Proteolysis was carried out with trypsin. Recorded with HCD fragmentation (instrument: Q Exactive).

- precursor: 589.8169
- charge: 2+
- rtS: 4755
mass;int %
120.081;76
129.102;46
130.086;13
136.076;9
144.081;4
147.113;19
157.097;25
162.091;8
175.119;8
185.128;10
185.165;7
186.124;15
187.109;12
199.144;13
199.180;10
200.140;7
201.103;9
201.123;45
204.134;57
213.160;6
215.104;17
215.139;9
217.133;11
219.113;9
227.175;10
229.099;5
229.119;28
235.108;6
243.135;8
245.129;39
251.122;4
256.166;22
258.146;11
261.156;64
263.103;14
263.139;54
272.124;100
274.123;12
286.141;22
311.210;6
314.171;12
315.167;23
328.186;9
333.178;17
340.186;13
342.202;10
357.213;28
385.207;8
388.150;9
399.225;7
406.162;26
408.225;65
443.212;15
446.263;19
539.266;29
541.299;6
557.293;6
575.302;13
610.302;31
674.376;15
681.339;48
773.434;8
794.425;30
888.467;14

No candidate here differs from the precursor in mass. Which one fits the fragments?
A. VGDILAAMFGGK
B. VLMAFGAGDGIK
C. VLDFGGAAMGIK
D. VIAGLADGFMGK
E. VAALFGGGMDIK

Candidate A: VGDILAAMFGGK.

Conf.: confident
Assignments:
* 272.124 = b3
* 120.081 = Imm-F
* 408.225 = y4
* 261.156 = y3
* 204.134 = y2
* 681.339 = y7
* 129.102 = a2
* 201.123 = DI-CO internal
* 610.302 = y6
* 794.425 = y8
* 539.266 = y5
* 229.119 = DI internal
* 357.213 = a4
* 157.097 = b2
* 256.166 = LAA internal
* 286.141 = GDI internal
* 147.113 = y1
* 186.124 = y2-H2O
* 130.086 = y1-NH3
* 187.109 = y2-NH3
* 274.123 = AAM internal
* 199.180 = IL-CO internal
* 342.202 = DIL internal
* 185.128 = LA internal
* 227.175 = IL internal
* 385.207 = b4
* 399.225 = GDIL internal